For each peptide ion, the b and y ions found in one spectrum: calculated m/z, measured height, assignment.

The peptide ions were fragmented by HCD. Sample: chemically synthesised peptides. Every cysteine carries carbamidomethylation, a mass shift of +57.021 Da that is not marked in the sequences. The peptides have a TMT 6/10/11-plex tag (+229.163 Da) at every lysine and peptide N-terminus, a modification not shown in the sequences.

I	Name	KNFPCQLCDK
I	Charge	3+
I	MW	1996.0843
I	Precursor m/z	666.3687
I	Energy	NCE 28
#peak_mz  I %  Annotation
294.218  5  b1^2
326.170  8  y3^2
351.239  23  b2^2
376.276  73  y1
382.712  3  y4^2
424.773  100  b3^2
473.300  10  b4^2
491.303  27  y2
553.315  45  b5^2
575.283  40  y7^2
587.428  10  b1
617.344  96  b6^2
648.818  6  y8^2
651.333  82  y3
673.886  69  b7^2
701.471  11  b2
753.902  16  b8^2
764.417  35  y4
811.415  48  b9^2
848.539  21  b3
892.476  13  y5
1052.507  8  y6
1149.559  28  y7

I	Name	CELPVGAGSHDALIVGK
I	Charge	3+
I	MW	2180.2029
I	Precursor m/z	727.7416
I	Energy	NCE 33
#peak_mz  I %  Annotation
376.276  11  y1
390.201  2  b1
433.297  56  y2
519.243  6  b2
532.366  69  y3
541.332  10  y8^2
584.848  2  y9^2
619.313  11  b10^2
632.328  19  b3
645.450  51  y4
648.877  3  y11^2
676.827  88  b11^2
712.346  100  b12^2
758.534  28  y5
768.888  72  b13^2
775.449  4  y14^2
825.430  22  b14^2
828.449  12  b5
829.571  19  y6
831.991  2  y15^2
874.964  8  b15^2
885.470  6  b6
944.598  14  y7
956.507  6  b7
1013.529  11  b8
1100.561  10  b9

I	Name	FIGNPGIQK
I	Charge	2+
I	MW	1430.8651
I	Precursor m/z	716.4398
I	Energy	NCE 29
#peak_mz  I %  Annotation
376.276  28  y1
377.239  45  b1
386.250  6  y5^2
490.323  47  b2
504.334  28  y2
528.324  2  y8^2
547.344  18  b3
617.418  7  y3
661.387  86  b4
674.440  7  y4
758.440  2  b5
771.493  100  y5
815.461  8  b6
885.536  12  y6
928.545  20  b7
942.557  49  y7
1055.641  34  y8
1056.604  21  b8

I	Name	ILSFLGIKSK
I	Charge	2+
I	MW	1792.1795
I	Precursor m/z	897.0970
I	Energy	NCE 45
#peak_mz  I %  Annotation
343.254  100  b1
376.276  25  y1
456.338  51  b2
463.308  32  y2
543.370  57  b3
669.431  2  y8^2
690.439  33  b4
803.523  20  b5
820.566  25  y3
860.544  37  b6
933.650  7  y4
973.628  10  b7
990.671  28  y5
1103.755  10  y6
1250.824  6  y7
1330.886  2  b8
1337.856  7  y8
1450.940  5  y9

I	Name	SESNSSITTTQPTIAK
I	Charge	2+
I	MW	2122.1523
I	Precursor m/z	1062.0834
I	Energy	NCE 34
#peak_mz  I %  Annotation
317.202  12  b1
376.276  61  y1
446.245  25  b2
447.313  66  y2
533.277  11  b3
560.397  18  y3
647.320  16  b4
661.445  4  y4
734.352  16  b5
758.497  100  y5
821.384  29  b6
886.556  12  y6
934.468  27  b7
987.604  13  y7
1035.516  17  b8
1088.651  11  y8
1136.563  9  b9
1189.699  15  y9
1237.611  8  b10
1302.783  3  y10
1365.670  15  b11
1389.815  3  y11
1476.847  2  y12

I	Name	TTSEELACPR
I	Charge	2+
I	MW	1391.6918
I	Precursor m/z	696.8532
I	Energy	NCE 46
#peak_mz  I %  Annotation
175.119  43  y1
272.172  41  y2
331.218  20  b1
432.202  10  y3
432.266  13  b2
503.239  10  y4
519.298  17  b3
616.324  24  y5
648.340  48  b4
745.366  17  y6
777.383  100  b5
874.409  6  y7
890.467  27  b6
1062.488  7  y9